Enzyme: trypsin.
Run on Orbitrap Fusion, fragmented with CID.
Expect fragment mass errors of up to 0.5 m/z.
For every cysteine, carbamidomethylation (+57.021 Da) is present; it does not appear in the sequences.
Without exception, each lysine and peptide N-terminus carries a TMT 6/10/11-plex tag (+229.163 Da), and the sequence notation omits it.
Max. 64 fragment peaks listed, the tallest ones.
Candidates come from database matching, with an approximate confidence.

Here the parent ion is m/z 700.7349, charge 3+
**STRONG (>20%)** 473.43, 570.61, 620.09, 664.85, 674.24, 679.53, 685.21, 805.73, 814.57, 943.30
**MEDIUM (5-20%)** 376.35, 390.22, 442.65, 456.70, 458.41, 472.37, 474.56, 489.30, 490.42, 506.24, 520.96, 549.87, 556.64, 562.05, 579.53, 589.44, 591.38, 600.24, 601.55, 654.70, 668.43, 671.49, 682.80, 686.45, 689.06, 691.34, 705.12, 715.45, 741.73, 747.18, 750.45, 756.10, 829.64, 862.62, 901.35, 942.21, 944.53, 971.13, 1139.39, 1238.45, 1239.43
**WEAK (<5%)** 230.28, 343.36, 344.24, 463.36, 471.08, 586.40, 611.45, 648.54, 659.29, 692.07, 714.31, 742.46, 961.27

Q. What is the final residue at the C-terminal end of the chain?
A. It is lysine (K).

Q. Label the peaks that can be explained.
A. 376.35 = y1 | 463.36 = b7-H2O²⁺ | 472.37 = b7²⁺ | 473.43 = y2 | 474.56 = y2 isotope | 520.96 = b8²⁺ | 570.61 = b9²⁺ or y8-H2O²⁺ | 579.53 = y8²⁺ | 601.55 = y3 | 620.09 = b10²⁺ | 671.49 = b4 | 715.45 = y11²⁺ | 742.46 = b5 | 750.45 = b12²⁺ | 805.73 = b13-H2O²⁺ | 814.57 = b13²⁺ | 829.64 = b6 | 862.62 = y5

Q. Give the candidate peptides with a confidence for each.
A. VLTQASNPVVCTQPK (99%)

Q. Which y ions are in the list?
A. y1, y2, y3, y5, y8 and y11.